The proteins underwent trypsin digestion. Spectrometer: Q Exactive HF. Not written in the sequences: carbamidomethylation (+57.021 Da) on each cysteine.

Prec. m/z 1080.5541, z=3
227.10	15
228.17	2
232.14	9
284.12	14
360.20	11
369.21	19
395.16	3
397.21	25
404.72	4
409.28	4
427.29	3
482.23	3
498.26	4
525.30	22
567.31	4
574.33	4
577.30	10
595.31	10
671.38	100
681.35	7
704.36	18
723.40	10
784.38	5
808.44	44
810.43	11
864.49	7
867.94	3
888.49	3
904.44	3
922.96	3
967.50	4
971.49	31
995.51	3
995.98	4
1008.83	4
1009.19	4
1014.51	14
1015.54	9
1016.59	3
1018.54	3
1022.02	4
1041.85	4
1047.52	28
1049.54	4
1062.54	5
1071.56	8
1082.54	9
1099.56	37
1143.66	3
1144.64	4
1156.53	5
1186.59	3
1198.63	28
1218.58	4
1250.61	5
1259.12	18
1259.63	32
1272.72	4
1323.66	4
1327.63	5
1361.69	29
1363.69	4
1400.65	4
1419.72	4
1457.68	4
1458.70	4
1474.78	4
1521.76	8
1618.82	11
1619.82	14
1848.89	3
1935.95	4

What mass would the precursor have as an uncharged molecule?
3238.640 Da, calculated as (m/z − 1.00728) × 3.

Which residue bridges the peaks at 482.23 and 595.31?
They sit 113.08 apart, and that matches leucine or isoleucine (L/I) (residue mass 113.08).

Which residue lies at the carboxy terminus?
Arginine (R)

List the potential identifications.
PTPEGLKPEIKDNSDGSIYVQYHPTIQGR, probability 99%

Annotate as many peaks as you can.
232.14 y2
360.20 y3
574.33 y5
671.38 y6
808.44 y7
404.72 y7^2
971.49 y8
1099.56 y9
1198.63 y10
1361.69 y11
681.35 y11^2
1474.78 y12
1618.82 y14
1259.12 y22^2
1014.51 y27^3
482.23 b5
595.31 b6
723.40 b7
1082.54 y9-NH3
1250.61 y22-NH3^2
577.30 b6-H2O
1062.54 b20-NH3^2
227.10 internal-PE
284.12 internal-PEG
397.21 internal-PEGL
525.30 internal-PEGLK
1259.63 y22^2 isotope
1619.82 y14 isotope